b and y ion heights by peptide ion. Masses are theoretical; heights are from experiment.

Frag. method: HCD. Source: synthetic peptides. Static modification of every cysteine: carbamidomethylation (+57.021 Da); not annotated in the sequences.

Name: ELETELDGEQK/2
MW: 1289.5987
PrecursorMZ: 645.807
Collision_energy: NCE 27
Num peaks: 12
147.113 122 y1
243.134 364 b2
275.171 175 y2
372.177 67 b3
460.222 108 y8++
461.235 446 y4
473.224 54 b4
576.262 661 y5
689.346 904 y6
818.389 594 y7
919.437 999 y8
1048.479 837 y9

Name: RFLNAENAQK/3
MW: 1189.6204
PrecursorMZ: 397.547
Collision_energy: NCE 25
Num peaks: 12
147.113 110 y1
266.156 70 b4++
275.171 120 y2
304.177 699 b2
346.208 220 y3
417.261 659 b3
460.251 879 y4
531.304 999 b4
589.294 400 y5
602.341 589 b5
660.331 310 y6
731.383 130 b6

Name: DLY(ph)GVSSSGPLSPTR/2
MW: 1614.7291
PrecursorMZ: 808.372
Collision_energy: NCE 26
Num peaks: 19
175.119 40 y1
229.118 110 b2
373.219 480 y3
460.251 270 y4
472.148 240 b3
529.169 370 b4
628.238 260 b5
670.388 130 y6
694.316 120 y13++
715.270 90 b6
727.410 260 y7
814.442 270 y8
901.474 300 y9
988.506 999 y10
1087.574 80 y11
1144.596 350 y12
1156.492 30 b11
1243.524 30 b12
1387.625 70 y13

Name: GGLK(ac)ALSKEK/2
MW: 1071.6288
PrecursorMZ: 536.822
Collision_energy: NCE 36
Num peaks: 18
115.050 10 b2
147.113 170 y1
228.134 190 b3
276.155 170 y2
398.240 140 b4
399.248 10 b8++
404.250 130 y3
423.258 370 y7++
469.277 140 b5
479.800 140 y8++
491.282 390 y4
508.311 70 y9++
582.361 40 b6
604.366 390 y5
675.404 999 y6
845.509 509 y7
926.531 50 b9
958.593 30 y8

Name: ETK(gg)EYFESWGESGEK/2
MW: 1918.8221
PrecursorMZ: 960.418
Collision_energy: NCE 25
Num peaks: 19
147.113 50 y1
333.177 110 y3
420.209 310 y4
473.235 320 b3
549.251 80 y5
602.278 80 b4
606.273 400 y6
765.341 150 b5
792.352 270 y7
845.373 679 y13++
879.384 659 y8
895.897 100 y14++
912.410 60 b6
1008.427 579 y9
1041.452 130 b7
1128.484 90 b8
1155.495 999 y10
1318.559 929 y11
1447.601 500 y12

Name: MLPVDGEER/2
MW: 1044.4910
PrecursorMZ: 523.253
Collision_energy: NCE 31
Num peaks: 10
175.119 60 y1
245.132 110 b2
304.162 100 y2
401.190 999 y7++
457.733 20 y8++
490.226 190 y4
605.253 549 y5
704.321 230 y6
801.374 809 y7
914.458 20 y8

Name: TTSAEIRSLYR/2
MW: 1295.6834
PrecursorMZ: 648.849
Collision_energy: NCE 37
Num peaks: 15
175.119 999 y1
203.103 340 b2
338.182 130 y2
404.245 869 y6++
451.266 50 y3
490.214 60 b5
504.285 60 y8++
538.298 340 y4
547.801 190 y9++
598.325 120 y10++
759.400 40 b7
959.516 150 b9
1007.563 50 y8
1094.595 330 y9
1122.579 240 b10

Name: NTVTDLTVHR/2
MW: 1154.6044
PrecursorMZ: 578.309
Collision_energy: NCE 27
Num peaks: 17
175.119 70 y1
216.098 360 b2
312.178 90 y2
315.166 120 b3
411.246 70 y3
416.214 40 b4
421.230 60 y7++
470.764 180 y8++
512.294 230 y4
521.288 100 y9++
531.241 30 b5
625.378 190 y5
644.325 10 b6
740.405 260 y6
841.453 999 y7
940.521 430 y8
981.500 20 b9

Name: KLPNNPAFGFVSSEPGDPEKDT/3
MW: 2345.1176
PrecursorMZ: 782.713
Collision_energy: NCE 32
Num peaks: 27
120.066 110 y1
235.092 70 y2
242.186 70 b2
284.166 40 b5++
295.145 30 y5++
332.692 40 b6++
363.187 210 y3
368.211 30 b7++
429.696 440 y8++
543.790 130 b10++
567.325 130 b5
589.283 909 y5
593.324 100 b11++
636.840 50 b12++
704.310 60 y6
735.415 160 b7
761.331 70 y7
858.384 999 y8
882.483 120 b8
939.505 320 b9
987.427 60 y9
1074.459 70 y10
1086.573 350 b10
1161.491 190 y11
1185.641 80 b11
1260.559 50 y12
1488.748 30 b14

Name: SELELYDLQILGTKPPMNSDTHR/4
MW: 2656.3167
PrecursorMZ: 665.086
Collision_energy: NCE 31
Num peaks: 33
175.119 80 y1
207.116 10 y3++
217.082 490 b2
330.166 140 b3
413.226 140 y3
459.209 160 b4
479.214 70 y8++
485.245 20 y13+++
527.740 899 y9++
572.293 100 b5
591.788 160 y10++
615.284 40 y5
642.312 30 y11++
670.822 609 y12++
727.364 599 y13++
729.327 60 y6
735.356 80 b6
783.906 330 y14++
847.936 100 y15++
850.383 160 b7
857.435 10 y22+++
860.368 20 y7
904.478 50 y16++
957.421 180 y8
961.991 70 y17++
963.467 70 b8
1043.523 70 y18++
1054.474 999 y9
1091.526 80 b9
1100.065 30 y19++
1182.568 20 y10
1340.638 30 y12
1453.722 20 y13

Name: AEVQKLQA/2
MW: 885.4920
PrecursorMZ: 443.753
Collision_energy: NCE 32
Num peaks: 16
201.087 999 b2
218.114 110 y2
294.179 10 y5++
300.155 50 b3
331.198 60 y3
335.200 50 b6++
343.713 50 y6++
399.229 10 b7++
428.214 40 b4
459.293 360 y4
556.309 20 b5
587.351 270 y5
669.393 110 b6
686.420 260 y6
797.452 30 b7
815.462 10 y7